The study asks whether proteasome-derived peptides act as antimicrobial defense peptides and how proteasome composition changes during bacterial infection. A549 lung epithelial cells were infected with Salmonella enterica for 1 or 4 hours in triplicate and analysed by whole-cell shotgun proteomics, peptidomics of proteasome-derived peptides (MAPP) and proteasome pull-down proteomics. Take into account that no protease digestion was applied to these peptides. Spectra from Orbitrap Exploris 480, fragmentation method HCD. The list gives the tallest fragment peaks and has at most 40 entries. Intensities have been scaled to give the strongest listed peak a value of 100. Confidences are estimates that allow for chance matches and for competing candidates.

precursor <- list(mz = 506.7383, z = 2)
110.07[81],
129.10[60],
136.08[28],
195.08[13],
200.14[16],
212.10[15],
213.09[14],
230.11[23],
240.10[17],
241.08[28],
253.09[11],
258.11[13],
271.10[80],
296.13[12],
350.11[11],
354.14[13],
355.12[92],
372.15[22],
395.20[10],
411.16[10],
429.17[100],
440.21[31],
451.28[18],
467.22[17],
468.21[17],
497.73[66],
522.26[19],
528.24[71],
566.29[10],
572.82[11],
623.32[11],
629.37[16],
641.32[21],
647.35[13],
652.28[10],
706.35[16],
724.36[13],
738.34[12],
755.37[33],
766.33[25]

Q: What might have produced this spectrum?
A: QENLVGTHD
Posterior probability: 0.99

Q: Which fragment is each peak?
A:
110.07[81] [imm. H],
129.10[60] [n/a],
136.08[28] [n/a],
195.08[13] [n/a],
200.14[16] [n/a],
212.10[15] [n/a],
213.09[14] [n/a],
230.11[23] [a2],
240.10[17] [b2-18],
241.08[28] [b2-17],
253.09[11] [y2-18],
258.11[13] [b2],
271.10[80] [y2],
296.13[12] [int GTH],
350.11[11] [n/a],
354.14[13] [b3-18],
355.12[92] [b3-17],
372.15[22] [b3],
395.20[10] [int VGTH],
411.16[10] [y4-18],
429.17[100] [y4],
440.21[31] [b8(2+)],
451.28[18] [n/a],
467.22[17] [b4-18],
468.21[17] [b4-17],
497.73[66] [parent-18(2+)],
522.26[19] [n/a],
528.24[71] [y5],
566.29[10] [b5-18],
572.82[11] [n/a],
623.32[11] [b6-18],
629.37[16] [n/a],
641.32[21] [b6],
647.35[13] [n/a],
652.28[10] [n/a],
706.35[16] [n/a],
724.36[13] [b7-18],
738.34[12] [y7-17],
755.37[33] [y7],
766.33[25] [n/a]

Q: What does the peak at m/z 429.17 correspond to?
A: Ion: y4. m/z: 429.17. Corresponds to the last 4 residues (GTHD), charge 1+.

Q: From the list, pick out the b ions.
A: b2, b3, b6 and b8.

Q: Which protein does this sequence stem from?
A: Mitotic checkpoint protein BUB3 (BUB3, O43684, Homo sapiens), residues 88 to 96.